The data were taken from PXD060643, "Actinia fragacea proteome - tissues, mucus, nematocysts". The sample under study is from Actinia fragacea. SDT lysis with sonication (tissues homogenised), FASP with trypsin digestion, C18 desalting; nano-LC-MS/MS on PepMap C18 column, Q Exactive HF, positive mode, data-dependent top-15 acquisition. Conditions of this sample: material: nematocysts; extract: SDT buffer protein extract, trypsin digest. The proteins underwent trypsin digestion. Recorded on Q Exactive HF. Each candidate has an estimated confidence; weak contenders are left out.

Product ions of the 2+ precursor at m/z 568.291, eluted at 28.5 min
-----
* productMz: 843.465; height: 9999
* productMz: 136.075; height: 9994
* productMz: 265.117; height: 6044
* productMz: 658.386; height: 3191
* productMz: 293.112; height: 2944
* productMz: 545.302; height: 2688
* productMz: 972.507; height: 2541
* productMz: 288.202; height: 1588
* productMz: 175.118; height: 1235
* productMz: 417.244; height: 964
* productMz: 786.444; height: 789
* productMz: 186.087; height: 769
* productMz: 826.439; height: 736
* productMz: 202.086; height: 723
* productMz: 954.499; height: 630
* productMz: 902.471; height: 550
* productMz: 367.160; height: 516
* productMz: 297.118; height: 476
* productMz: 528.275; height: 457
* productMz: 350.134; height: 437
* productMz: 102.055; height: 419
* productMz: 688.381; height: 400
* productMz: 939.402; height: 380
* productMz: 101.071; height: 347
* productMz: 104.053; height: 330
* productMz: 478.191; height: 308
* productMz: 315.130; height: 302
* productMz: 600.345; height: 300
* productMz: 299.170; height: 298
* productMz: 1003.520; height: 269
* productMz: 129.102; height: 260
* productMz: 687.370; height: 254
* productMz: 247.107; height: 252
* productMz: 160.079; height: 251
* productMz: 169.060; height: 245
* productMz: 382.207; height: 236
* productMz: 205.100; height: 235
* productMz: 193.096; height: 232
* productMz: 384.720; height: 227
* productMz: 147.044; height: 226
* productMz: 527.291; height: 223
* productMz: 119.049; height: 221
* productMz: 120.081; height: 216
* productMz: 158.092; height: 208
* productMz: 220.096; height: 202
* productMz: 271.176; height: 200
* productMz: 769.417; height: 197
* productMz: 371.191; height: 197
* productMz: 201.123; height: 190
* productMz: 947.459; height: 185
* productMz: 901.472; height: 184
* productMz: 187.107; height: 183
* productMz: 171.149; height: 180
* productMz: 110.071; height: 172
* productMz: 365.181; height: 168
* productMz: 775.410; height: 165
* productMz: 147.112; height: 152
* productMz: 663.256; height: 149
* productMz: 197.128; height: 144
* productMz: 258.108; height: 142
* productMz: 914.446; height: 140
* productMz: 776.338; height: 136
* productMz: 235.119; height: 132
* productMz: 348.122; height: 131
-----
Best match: YEGQIQELR
Confidence: 99%
Mods: none; Chemical formula: C49H78N14O17; Calculated monoisotopic mass: 1134.5669 Da; Explained intensity: 85%; From protein: GRIP and coiled-coil domain-containing protein 2-like (LOC116301995, A0A6P8IJG5); Residues whose order the peaks leave open: none
Ions assigned:
y7	843.47
Imm-Y	136.08
a2	265.12
y5	658.39
b2	293.11
y4	545.30
y8	972.51
y2	288.20
y1	175.12
y3	417.24
y6	786.44
internal GQ	186.09
y7-17	826.44
y8-18	954.50
internal EGQ-18	297.12
y4-17	528.28
b3	350.13
Imm-E	102.06
Imm-Q	101.07
b4	478.19
internal EGQ	315.13
internal GQI	299.17
y6-18(2+)	384.72
y4-18	527.29
y1-17	158.09
y2-17	271.18
y6-17	769.42
internal IQE	371.19
internal QE	258.11